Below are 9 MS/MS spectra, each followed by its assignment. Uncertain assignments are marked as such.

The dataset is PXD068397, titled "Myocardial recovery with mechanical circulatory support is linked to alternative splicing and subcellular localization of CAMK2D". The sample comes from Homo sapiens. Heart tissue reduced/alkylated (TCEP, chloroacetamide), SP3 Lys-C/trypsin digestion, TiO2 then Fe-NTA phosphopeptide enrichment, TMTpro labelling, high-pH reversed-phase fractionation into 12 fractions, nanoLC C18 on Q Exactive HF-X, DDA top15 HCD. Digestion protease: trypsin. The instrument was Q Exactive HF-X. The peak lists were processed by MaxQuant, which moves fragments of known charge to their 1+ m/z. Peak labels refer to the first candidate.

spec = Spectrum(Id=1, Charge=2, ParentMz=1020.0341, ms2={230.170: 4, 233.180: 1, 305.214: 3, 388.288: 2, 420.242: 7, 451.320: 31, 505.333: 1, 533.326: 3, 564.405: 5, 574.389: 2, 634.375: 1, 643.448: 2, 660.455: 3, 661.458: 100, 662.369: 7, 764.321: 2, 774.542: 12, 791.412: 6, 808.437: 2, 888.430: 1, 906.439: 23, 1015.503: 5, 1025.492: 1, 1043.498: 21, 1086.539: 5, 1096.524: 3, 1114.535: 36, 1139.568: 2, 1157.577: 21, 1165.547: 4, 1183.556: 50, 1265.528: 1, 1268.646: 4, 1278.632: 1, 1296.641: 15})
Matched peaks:
- y1 +K[+304.2071], 451.32
- y2 +I, 564.41
- y3 +P, 661.46
- y4 +I, 774.54
- b1 +[+304.2071]-D, 420.24
- b2 +L, 533.33
- b3 +E, 662.37
- b4 +E, 791.41
- b5 +D, 906.44
- b6 +H, 1043.50
- b7 +A, 1114.54
- b8 +C[+47.9847], 1265.53
- y3-H2O, 643.45
- b5-H2O, 888.43
- b6-H2O, 1025.49
- b7-H2O, 1096.52
- a2, 505.33
- a3, 634.38
- a6, 1015.50
- a7, 1086.54
- tag ion, 305.21
Assignment: [+304.2071]-DLEEDHAC[+47.9847]IPIK[+304.2071] (uncertain, 40%)

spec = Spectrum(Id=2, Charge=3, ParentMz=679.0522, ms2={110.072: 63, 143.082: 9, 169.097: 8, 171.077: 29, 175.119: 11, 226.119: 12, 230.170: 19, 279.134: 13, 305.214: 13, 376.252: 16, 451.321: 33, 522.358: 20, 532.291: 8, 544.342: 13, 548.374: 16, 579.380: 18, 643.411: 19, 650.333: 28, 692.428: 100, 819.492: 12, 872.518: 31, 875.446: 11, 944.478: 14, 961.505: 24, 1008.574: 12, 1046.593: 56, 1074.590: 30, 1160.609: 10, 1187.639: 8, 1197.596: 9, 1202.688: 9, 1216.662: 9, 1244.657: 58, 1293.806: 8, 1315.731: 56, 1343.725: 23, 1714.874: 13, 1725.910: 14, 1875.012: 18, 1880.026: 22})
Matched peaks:
- y1 +K(+304.21), 451.32
- y2 +A, 522.36
- y3 +G, 579.38
- y4 +P(+15.99), 692.43
- b7, 961.51
- b8 +I, 1074.59
- b9 +P(+15.99), 1187.64
- b10 +G, 1244.66
- b11 +V, 1343.73
- b7-NH3, 944.48
- a8, 1046.59
- a10, 1216.66
- a11, 1315.73
- tag ion, 305.21
Assignment: (+304.21)-GERGEAGIP(+15.99)GVP(+15.99)GAK(+304.21) (probable, 90%)
Modifications: a TMTpro tag on the N-terminus, oxidation on P9, oxidation on P12 and a TMTpro tag on K15; Theoretical neutral mass: 2034.1355 Da; Precursor mass error: -0.4 ppm

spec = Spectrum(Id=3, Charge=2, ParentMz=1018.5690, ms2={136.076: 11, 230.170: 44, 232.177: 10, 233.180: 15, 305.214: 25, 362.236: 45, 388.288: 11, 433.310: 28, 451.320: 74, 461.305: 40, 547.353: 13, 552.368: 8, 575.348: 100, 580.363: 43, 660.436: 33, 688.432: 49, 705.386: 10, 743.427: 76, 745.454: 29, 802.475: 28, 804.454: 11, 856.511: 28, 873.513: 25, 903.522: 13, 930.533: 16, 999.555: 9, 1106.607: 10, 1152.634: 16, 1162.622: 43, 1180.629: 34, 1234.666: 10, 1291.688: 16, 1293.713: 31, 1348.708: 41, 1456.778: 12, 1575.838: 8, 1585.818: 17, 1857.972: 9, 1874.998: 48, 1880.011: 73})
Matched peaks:
- y1 +K(+304.21), 451.32
- y2 +E, 580.36
- y3 +Y, 743.43
- y4 +I, 856.51
- y6 +SY, 1106.61
- y8 +AG, 1234.67
- y9 +G, 1291.69
- y10 +G, 1348.71
- y12 +NI, 1575.84
- b1 +(+304.21)-G, 362.24
- b2 +V, 461.31
- b3 +N, 575.35
- b4 +I, 688.43
- b5 +G, 745.45
- b6 +G, 802.48
- b7 +A, 873.51
- b8 +G, 930.53
- b10 +SY, 1180.63
- b11 +I, 1293.71
- b12 +Y, 1456.78
- b13 +E, 1585.82
- b9-H2O, 999.56
- b10-H2O, 1162.62
- a2, 433.31
- a3, 547.35
- a4, 660.44
- a10, 1152.63
- Imm-Y, 136.08
- tag ion, 305.21
Assignment: (+304.21)-GVNIGGAGSYIYEK(+304.21) (secure, 99%)
Modifications: a TMTpro tag on the N-terminus and a TMTpro tag on K14; Theoretical neutral mass: 2035.1235 Da; Precursor mass error: -0.0 ppm

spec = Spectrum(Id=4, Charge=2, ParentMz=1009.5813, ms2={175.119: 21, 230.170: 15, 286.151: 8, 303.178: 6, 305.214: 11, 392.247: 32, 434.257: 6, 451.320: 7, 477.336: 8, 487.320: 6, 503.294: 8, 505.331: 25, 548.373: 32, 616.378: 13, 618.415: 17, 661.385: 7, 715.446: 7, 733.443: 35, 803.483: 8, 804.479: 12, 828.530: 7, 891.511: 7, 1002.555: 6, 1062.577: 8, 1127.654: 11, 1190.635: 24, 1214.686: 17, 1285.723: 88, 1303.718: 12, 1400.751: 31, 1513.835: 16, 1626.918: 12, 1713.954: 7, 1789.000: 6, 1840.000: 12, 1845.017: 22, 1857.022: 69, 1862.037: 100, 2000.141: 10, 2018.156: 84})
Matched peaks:
- y1 +R, 175.12
- y2 +Q, 303.18
- y4 +TV, 503.29
- y5 +L, 616.38
- y6 +V, 715.45
- y7 +L, 828.53
- y10 +GNQ, 1127.65
- y11 +S, 1214.69
- y12 +A, 1285.72
- y13 +D, 1400.75
- y14 +I, 1513.84
- y15 +L, 1626.92
- b1 +(+304.21)-S, 392.25
- b2 +L, 505.33
- b3 +I, 618.42
- b4 +D, 733.44
- b5 +A, 804.48
- b6 +S, 891.51
- b8 +GN, 1062.58
- b9 +Q, 1190.64
- b10 +L, 1303.72
- y2-NH3, 286.15
- b2-H2O, 487.32
- a2, 477.34
- p, 2018.16
- tag ion, 305.21
Assignment: (+304.21)-SLIDASGNQLVLTVQR (secure, 99%)
Modifications: a TMTpro tag on the N-terminus; Theoretical neutral mass: 2017.1492 Da; Precursor mass error: -0.6 ppm

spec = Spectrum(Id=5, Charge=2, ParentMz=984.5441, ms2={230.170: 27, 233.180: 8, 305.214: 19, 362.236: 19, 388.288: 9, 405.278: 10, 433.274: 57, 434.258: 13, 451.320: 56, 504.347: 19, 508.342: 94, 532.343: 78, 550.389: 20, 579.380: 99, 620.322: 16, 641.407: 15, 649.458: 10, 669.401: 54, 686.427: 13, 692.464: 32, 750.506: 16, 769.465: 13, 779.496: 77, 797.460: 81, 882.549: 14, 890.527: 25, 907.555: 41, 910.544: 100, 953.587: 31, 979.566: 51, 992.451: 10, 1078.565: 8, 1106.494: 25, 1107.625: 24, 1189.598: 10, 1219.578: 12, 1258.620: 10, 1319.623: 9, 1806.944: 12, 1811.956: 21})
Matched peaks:
- y1 +K[+304.2071], 451.32
- y2 +G, 508.34
- y3 +A, 579.38
- y4 +L, 692.46
- y5 +S, 779.50
- y6 +Q, 907.56
- b1 +[+304.2071]-G, 362.24
- b2 +A, 433.27
- b3 +V, 532.34
- b4 +H, 669.40
- b5 +Q, 797.46
- b6 +L, 910.54
- b8 +C[+47.9847]Q, 1189.60
- y6-NH3, 890.53
- b9-H2O, 1258.62
- a2, 405.28
- a3, 504.35
- a4, 641.41
- a5, 769.47
- a6, 882.55
- tag ion, 305.21
Assignment: [+304.2071]-GAVHQLC[+47.9847]QSLAGK[+304.2071] (uncertain, 40%)

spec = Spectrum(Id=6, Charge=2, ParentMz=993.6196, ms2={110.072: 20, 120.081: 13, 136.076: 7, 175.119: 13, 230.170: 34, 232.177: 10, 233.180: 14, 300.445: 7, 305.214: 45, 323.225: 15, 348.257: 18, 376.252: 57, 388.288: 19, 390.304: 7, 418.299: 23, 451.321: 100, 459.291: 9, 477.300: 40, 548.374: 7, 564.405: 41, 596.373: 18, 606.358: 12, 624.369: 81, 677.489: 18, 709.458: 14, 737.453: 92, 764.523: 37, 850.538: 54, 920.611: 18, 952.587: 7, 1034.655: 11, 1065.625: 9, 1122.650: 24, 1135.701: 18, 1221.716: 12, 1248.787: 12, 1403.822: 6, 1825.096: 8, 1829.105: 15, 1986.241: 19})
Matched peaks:
- y1 +K(+304.21), 451.32
- y2 +L, 564.41
- y3 +L, 677.49
- y4 +S, 764.52
- y6 +GV, 920.61
- y7 +N, 1034.66
- y8 +T, 1135.70
- y9 +I, 1248.79
- b1 +(+304.21)-A, 376.25
- b2 +T, 477.30
- b3 +F, 624.37
- b4 +I, 737.45
- b5 +I, 850.54
- b7 +TN, 1065.63
- b8 +G, 1122.65
- b9 +V, 1221.72
- b2-H2O, 459.29
- b3-H2O, 606.36
- b11-H2O, 1403.82
- a1, 348.26
- a3, 596.37
- a4, 709.46
- Imm-F, 120.08
- tag ion, 305.21
Assignment: (+304.21)-ATFIITNGVSLLK(+304.21) as its M+1 isotope (secure, 99%)
Modifications: a TMTpro tag on the N-terminus and a TMTpro tag on K13; Theoretical neutral mass: 1984.2218 Da

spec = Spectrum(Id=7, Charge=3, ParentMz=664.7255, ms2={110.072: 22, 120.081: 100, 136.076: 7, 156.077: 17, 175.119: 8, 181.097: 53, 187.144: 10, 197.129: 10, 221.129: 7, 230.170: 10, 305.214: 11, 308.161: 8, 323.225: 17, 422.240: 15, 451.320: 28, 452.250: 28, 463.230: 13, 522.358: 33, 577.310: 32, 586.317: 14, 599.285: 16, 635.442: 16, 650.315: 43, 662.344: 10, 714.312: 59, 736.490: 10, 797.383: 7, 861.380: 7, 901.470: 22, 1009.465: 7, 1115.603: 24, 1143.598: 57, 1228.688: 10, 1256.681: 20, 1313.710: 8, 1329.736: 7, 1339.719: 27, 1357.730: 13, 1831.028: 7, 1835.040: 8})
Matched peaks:
- y1 +K(+304.21), 451.32
- y2 +A, 522.36
- y3 +L, 635.44
- y4 +T, 736.49
- b5, 901.47
- b7 +LE, 1143.60
- b8 +L, 1256.68
- b9 +T, 1357.73
- b9-H2O, 1339.72
- a7, 1115.60
- a8, 1228.69
- a9, 1329.74
- tag ion, 305.21
Assignment: (+304.21)-RDIDD(-18.01)LELTLAK(+304.21) (outside chance, 30%); (+304.21)-RD(-18.01)IDDLELTLAK(+304.21) (outside chance, 30%); (+304.21)-RDID(-18.01)DLELTLAK(+304.21) (outside chance, 30%)

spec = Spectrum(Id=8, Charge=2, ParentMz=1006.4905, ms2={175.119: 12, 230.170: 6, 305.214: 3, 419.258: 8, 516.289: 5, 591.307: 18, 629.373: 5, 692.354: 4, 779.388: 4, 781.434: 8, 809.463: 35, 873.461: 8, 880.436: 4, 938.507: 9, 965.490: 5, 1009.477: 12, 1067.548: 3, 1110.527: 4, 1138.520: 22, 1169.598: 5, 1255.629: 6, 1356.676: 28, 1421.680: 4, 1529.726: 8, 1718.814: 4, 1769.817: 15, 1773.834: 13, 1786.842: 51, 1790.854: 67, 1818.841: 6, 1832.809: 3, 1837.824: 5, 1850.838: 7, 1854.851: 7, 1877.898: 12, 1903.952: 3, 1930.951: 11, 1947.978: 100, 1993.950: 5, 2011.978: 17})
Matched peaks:
- y1 +R, 175.12
- y4 +NVQ, 516.29
- y5 +L, 629.37
- y7 +PM(+15.99), 873.46
- b1 +(+304.21)-N, 419.26
- b3 +GD, 591.31
- b4 +T, 692.35
- b5 +S, 779.39
- b6 +T, 880.44
- b7 +E, 1009.48
- b8 +E, 1138.52
- y7-CH4SO, 809.46
- y8-CH4SO, 938.51
- y9-CH4SO, 1067.55
- y11-CH4SO, 1255.63
- y12-CH4SO, 1356.68
- b14-H2O, 1818.84
- a8, 1110.53
- tag ion, 305.21
Assignment: (+304.21)-NGDTSTEEPM(+15.99)LNVQR as its M+1 isotope (favoured, 80%); (+304.21)-NGDTSTEEP(+15.99)MLNVQR as its M+1 isotope (outside chance, 15%)

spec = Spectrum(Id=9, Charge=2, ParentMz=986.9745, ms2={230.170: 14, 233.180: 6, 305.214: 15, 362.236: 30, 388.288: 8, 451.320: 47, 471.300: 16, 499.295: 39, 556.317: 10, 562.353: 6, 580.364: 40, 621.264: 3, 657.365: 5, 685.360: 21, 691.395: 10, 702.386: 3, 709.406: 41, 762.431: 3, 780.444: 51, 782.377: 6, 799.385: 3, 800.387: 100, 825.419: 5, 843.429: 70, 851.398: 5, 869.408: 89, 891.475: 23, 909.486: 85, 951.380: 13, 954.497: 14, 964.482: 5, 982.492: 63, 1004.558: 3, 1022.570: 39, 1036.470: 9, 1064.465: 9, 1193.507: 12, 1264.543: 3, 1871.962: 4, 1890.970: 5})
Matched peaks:
- y1 +K[+304.2071], 451.32
- y2 +E, 580.36
- y3 +E, 709.41
- y4 +A, 780.44
- y5 +E, 909.49
- y6 +I, 1022.57
- b1 +[+304.2071]-G, 362.24
- b2 +H, 499.30
- b3 +G, 556.32
- b4 +E, 685.36
- b5 +D, 800.39
- b6 +C[+47.9847], 951.38
- b7 +I, 1064.47
- b8 +E, 1193.51
- b9 +A, 1264.54
- y2-H2O, 562.35
- y3-H2O, 691.40
- y4-H2O, 762.43
- y5-H2O, 891.48
- y6-H2O, 1004.56
- b5-H2O, 782.38
- a2, 471.30
- a4, 657.37
- a7, 1036.47
- tag ion, 305.21
Assignment: [+304.2071]-GHGEDC[+47.9847]IEAEEK[+304.2071] (uncertain, 40%)